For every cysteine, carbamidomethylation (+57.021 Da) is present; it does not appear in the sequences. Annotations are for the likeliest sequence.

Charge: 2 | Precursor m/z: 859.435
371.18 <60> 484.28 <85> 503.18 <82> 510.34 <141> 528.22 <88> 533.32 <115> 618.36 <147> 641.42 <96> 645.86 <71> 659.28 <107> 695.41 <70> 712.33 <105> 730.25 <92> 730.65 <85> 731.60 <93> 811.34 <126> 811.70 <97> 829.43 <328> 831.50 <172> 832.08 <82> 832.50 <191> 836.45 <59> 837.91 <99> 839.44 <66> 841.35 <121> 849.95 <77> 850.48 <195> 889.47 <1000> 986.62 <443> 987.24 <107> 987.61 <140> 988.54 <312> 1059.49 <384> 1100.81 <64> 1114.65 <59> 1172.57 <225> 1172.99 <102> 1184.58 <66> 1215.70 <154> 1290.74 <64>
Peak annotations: 503.18 is y(5)+, 618.36 is y(6)+ +D, 832.50 is y(8)+ +DV, 889.47 is y(9)+ +G, 988.54 is y(10)+ +V, 1059.49 is y(11)+ +A, 1172.57 is y(12)+ +L, 659.28 is b(8)+, 730.25 is b(9)+ +A, 829.43 is b(10)+ +V, 1100.81 is b(13)+ +GDV, 1215.70 is b(14)+ +D, 528.22 is b(7)-H2O+, 641.42 is b(8)-H2O+, 712.33 is b(9)-H2O+, 811.34 is b(10)-H2O+, 850.48 is p-H2O++
Sequence: SGAGSSVLAVGDVDSGAIR
Probability: 0.90
Close rivals: none close
Modifications: none
Formula: C70H120N22O28
Intensity explained: 60%
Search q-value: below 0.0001
From protein: peptidylprolyl isomerase (AB1Y20_021640, A0AB34JM40)
Protein positions: 165-183
Organism: Prymnesium parvum
Neutral mass: 1716.855 Da

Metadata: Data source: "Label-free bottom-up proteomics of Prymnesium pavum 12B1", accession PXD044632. Species of origin: Prymnesium parvum. Sample conditions: strain: 12B1; material: lyophilized cell pellet; extract: tryptic peptides (urea/SDS lysate). Protease: trypsin. Acquisition details: instrument Orbitrap Fusion, fragmentation CID. Fragment tolerance: 0.5 m/z.